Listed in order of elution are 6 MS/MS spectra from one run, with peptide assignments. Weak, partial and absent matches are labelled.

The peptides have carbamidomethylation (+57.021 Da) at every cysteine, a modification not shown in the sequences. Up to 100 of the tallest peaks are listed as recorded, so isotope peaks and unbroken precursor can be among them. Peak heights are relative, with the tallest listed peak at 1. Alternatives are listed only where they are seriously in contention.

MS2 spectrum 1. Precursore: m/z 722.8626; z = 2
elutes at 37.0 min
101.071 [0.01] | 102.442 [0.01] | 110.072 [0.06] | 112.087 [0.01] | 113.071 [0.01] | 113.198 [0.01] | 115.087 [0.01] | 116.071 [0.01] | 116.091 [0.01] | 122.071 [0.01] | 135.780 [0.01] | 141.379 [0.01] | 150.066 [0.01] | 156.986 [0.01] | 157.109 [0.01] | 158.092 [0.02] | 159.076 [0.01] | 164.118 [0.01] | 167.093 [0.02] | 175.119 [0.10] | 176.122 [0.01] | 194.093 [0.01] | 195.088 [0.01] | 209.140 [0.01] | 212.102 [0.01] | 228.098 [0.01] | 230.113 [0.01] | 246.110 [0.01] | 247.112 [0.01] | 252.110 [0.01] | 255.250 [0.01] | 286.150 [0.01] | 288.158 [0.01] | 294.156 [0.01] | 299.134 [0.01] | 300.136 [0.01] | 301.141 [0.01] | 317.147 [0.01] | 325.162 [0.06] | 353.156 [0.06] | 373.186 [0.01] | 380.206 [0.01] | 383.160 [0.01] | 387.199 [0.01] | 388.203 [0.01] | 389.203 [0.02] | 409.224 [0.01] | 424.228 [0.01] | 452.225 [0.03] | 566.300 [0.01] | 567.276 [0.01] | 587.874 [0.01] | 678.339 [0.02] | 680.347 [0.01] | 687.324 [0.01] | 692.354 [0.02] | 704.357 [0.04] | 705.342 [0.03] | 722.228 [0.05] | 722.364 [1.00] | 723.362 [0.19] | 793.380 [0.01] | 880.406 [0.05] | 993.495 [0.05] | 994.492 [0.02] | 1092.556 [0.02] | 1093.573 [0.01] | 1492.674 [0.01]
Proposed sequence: TGGHVLSASSGTGASR - probable, 90%
Monoisotopic mass: 1443.7066 Da | Share of listed intensity explained: 28%
Fragment annotation: imm(H) 110.072, imm(R-NH3) 112.087, y1-H2O 157.109, y1-NH3 158.092, b2 159.076, int. GH-CO 167.093, y1 175.119, y1 isotope 176.122, int. GH 195.088, int. TGA-H2O 212.102, int. SAS-H2O 228.098, int. TGA 230.113, int. SAS 246.110, int. GGH 252.110, int. GHV 294.156, int. TGAS 317.147, a4 325.162, b4 353.156, y4-NH3 373.186, a5 424.228, b5 452.225, y9 793.380, y10 880.406, y11 993.495, y11 isotope 994.492, y12 1092.556

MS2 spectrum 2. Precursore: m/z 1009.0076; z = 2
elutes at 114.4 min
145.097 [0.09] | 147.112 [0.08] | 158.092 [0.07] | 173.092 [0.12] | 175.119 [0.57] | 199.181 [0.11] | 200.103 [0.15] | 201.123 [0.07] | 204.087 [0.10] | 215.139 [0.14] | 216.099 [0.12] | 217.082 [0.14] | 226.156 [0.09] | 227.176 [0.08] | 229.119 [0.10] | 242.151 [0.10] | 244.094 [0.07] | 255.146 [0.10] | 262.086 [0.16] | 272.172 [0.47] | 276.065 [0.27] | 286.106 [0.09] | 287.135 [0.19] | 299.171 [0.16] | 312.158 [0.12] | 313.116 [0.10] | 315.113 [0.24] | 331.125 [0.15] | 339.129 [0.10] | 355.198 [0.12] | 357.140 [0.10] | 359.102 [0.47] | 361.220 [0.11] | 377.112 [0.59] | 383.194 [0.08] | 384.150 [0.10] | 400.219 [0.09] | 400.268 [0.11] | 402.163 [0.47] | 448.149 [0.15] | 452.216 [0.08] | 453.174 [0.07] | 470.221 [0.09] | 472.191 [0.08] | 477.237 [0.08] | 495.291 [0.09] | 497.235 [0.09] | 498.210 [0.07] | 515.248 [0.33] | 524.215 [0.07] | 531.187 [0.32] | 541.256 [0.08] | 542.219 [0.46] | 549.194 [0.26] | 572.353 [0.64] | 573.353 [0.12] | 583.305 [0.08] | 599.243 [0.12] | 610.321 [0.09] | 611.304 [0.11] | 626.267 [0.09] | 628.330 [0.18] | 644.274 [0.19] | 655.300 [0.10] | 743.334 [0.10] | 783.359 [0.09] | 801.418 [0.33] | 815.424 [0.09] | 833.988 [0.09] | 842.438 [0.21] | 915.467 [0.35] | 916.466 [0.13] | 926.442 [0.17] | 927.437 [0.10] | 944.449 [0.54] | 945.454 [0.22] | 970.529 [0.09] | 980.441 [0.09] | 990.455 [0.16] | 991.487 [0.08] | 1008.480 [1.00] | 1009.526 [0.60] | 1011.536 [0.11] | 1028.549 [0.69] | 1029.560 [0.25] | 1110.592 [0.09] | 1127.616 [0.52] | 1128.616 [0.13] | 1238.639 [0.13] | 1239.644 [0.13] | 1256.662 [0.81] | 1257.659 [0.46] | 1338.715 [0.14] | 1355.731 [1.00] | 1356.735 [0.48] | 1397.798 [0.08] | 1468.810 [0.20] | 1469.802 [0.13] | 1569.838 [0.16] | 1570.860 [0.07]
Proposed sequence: ATCDTIVEVLNGGDATKPR - confident, 99%
Monoisotopic mass: 2015.9946 Da | Share of listed intensity explained: 57%
Fragment annotation: a2 145.097, y1-NH3 158.092, b2 173.092, y1 175.119, int. VE-CO 201.123, int. TI 215.139, int. DT 217.082, int. KP 226.156, int. VE 229.119, int. GDA 244.094, y2-NH3 255.146, int. TC 262.086, y2 272.172, int. CD 276.065, b3-H2O 315.113, int. TCD-H2O 359.102, int. TCD 377.112, y3 400.268, b4 448.149, b5-H2O 531.187, b5 549.194, y5 572.353, y5 isotope 573.353, b6-H2O 644.274, b7-H2O 743.334, y8 801.418, y9 915.467, y9 isotope 916.466, y10-NH3 1011.536, y10 1028.549, y10 isotope 1029.560, y11-NH3 1110.592, y11 1127.616, y11 isotope 1128.616, y12-H2O 1238.639, y12-H2O isotope 1239.644, y12 1256.662, y12 isotope 1257.659, y13-NH3 1338.715, y13 1355.731, y13 isotope 1356.735, y14 1468.810, y14 isotope 1469.802, y15 1569.838

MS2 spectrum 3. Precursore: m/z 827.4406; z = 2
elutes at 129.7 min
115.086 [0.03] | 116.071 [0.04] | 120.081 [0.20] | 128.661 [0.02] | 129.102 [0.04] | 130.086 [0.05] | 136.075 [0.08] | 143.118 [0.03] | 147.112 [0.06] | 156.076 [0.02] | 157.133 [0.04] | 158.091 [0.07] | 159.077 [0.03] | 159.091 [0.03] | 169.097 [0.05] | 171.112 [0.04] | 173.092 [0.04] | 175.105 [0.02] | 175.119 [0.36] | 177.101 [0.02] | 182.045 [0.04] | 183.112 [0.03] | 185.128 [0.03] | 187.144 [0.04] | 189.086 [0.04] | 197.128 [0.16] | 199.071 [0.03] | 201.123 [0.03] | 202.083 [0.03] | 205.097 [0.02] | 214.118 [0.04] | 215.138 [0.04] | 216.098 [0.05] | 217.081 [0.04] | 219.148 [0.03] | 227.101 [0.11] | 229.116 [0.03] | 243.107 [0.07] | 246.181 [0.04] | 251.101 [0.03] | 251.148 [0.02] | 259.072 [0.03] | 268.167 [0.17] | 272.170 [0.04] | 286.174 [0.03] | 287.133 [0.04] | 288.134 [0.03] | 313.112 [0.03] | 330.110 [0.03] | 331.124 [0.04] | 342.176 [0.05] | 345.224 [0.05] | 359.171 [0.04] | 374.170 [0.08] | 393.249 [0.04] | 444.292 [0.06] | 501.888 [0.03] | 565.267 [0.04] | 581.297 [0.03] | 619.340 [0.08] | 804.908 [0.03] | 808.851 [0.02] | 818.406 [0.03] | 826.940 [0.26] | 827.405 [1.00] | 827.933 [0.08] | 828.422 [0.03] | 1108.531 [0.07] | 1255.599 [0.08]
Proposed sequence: LTALFGSANGYDVAVR - probable, 90%
Monoisotopic mass: 1652.8522 Da | Share of listed intensity explained: 37%
Fragment annotation: imm(F) 120.081, imm(Y) 136.075, int. VA-CO 143.118, int. AL-CO 157.133, y1-NH3 158.091, int. SA 159.077, int. VA 171.112, int. TA 173.092, y1 175.119, int. FG-CO 177.101, int. AL 185.128, a2 187.144, b2-H2O 197.128, int. FG 205.097, b2 215.138, int. GSA 216.098, int. ANG 243.107, b3-H2O 268.167, b3 286.174, y3 345.224, y4 444.292, y11 1108.531, y12 1255.599

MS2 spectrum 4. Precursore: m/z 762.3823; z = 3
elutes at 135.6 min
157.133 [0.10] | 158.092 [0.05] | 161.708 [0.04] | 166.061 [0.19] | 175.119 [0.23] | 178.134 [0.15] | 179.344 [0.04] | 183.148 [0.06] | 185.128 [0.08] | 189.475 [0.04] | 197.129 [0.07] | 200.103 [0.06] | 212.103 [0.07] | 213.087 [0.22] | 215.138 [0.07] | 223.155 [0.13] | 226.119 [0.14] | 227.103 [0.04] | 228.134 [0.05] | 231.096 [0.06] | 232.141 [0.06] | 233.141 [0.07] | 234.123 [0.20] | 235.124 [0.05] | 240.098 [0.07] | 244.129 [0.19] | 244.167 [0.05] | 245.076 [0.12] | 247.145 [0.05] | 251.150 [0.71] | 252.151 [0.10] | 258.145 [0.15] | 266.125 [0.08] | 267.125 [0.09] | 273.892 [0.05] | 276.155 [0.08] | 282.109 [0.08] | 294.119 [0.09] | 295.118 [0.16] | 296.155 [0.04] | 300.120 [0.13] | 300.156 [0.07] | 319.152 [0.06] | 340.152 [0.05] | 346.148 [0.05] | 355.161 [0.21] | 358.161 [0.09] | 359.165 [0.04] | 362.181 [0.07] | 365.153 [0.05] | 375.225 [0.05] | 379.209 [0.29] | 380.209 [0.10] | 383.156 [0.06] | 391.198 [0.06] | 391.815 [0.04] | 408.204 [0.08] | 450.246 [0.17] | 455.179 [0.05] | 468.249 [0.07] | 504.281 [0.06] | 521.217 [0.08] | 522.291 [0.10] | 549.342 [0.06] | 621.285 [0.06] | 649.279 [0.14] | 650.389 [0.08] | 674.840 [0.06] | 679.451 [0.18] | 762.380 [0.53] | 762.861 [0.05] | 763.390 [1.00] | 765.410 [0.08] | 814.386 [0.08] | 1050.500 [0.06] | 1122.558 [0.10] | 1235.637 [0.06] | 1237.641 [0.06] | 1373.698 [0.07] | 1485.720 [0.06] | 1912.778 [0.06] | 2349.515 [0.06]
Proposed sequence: LHQAPDSTEALDELDKFVEK - confident, 99%
Monoisotopic mass: 2284.1223 Da | Share of listed intensity explained: 38%
Fragment annotation: a2 223.155, b2-H2O 233.141, b2 251.150, b2 isotope 252.151, y2-H2O 258.145, y2 276.155, int. PDS-H2O 282.109, int. PDS 300.120, int. ALD 300.156, int. LDE-H2O 340.152, int. LDE 358.161, int. LDE isotope 359.165, b3-NH3 362.181, y3 375.225, b3 379.209, b3 isotope 380.209, int. DKF 391.198, b4 450.246, y8++ 504.281, y4 522.291, y5 650.389, precursor+++ 762.380, y6 765.410, b10 1050.500, y9 1122.558, y10 1235.637

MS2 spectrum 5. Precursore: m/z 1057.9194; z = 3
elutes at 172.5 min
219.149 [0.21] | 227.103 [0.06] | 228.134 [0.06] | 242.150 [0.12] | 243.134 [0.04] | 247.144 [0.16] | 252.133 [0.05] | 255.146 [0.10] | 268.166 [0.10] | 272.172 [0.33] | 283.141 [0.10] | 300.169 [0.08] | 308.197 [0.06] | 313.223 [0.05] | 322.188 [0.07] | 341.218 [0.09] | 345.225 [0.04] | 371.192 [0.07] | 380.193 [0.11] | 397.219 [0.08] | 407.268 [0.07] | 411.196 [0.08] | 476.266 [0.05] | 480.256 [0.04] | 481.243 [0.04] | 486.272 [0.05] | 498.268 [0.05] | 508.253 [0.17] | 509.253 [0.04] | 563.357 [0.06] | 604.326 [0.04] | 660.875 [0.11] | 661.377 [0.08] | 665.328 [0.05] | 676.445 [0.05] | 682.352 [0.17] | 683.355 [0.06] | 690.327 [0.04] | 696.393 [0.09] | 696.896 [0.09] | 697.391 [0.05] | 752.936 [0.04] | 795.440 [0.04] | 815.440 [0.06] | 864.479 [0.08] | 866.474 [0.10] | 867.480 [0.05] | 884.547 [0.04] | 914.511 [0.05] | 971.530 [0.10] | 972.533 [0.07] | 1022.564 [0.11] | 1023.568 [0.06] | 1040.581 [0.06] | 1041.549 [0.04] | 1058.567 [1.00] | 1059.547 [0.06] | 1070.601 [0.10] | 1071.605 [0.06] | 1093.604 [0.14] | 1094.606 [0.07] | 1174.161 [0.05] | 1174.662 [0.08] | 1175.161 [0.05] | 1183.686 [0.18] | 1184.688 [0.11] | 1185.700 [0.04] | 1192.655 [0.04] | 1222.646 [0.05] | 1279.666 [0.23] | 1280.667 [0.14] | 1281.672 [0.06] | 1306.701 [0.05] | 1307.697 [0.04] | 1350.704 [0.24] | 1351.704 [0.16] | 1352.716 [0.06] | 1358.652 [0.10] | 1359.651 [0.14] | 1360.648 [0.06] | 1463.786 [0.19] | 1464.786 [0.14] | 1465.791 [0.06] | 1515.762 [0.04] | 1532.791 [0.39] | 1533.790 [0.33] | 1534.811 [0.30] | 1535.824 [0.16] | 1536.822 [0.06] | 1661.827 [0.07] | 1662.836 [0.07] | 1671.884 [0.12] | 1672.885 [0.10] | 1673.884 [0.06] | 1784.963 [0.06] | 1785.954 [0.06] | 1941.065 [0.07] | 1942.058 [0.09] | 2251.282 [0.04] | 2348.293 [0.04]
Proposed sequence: FVAPPGQQPPLVGVLHALAGEAGVALPSPEPR - confident, 99%
Monoisotopic mass: 3170.7241 Da | Share of listed intensity explained: 51%
Fragment annotation: a2 219.149, int. AGV 228.134, int. LAG 242.150, b2 247.144, int. PPG 252.133, y2-NH3 255.146, int. VAP 268.166, y2 272.172, int. PGQ 283.141, b3-H2O 300.169, int. PPL 308.197, int. LHA 322.188, int. GVAL 341.218, int. LAGE 371.192, int. PPGQ 380.193, int. PPLV 407.268, int. PGQQ 411.196, y4-H2O 480.256, y4-NH3 481.243, y4 498.268, int. PPGQQ 508.253, int. PPGQQ isotope 509.253, int. PPLVGV 563.357, y6-NH3 665.328, y6 682.352, y6 isotope 683.355, y7 795.440, y8 866.474, y8 isotope 867.480, y10 1022.564, y10 isotope 1023.568, y11 1093.604, y11 isotope 1094.606, y24++ 1174.161, y24++ isotope 1174.662, y24++ 2nd isotope 1175.161, y12 1222.646, y13 1279.666, y13 isotope 1280.667, y13 2nd isotope 1281.672, y14 1350.704, y14 isotope 1351.704, y14 2nd isotope 1352.716, y15 1463.786, y15 isotope 1464.786, y15 2nd isotope 1465.791, y17 1671.884, y17 isotope 1672.885, y17 2nd isotope 1673.884, y18 1784.963, y18 isotope 1785.954, y20 1941.065, y20 isotope 1942.058

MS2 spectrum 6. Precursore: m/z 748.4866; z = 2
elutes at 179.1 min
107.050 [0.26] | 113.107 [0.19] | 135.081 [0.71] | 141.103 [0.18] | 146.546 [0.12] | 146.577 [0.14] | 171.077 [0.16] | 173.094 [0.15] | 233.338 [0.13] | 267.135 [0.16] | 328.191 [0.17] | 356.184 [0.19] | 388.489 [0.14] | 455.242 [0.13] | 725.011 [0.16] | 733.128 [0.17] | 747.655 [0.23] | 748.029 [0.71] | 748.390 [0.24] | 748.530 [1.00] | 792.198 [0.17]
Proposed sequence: TALNKVLALLNVVK - possible, 60%
Fragment annotation: b2 173.094

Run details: organism=Chlamydomonas reinhardtii. Isolated cilia lysed in Tris/SDS buffer with sonication, 60 µg protein digested with trypsin and desalted; nano-LC on a 50 cm C18 column, Q Exactive HF, in-source collision-induced dissociation MS/MS for N-glycopeptide identification. Sample details: strain: M32; genotype: wild type; material: isolated cilia. The digestion used trypsin. Acquisition details: instrument Q Exactive HF, fragmentation HCD.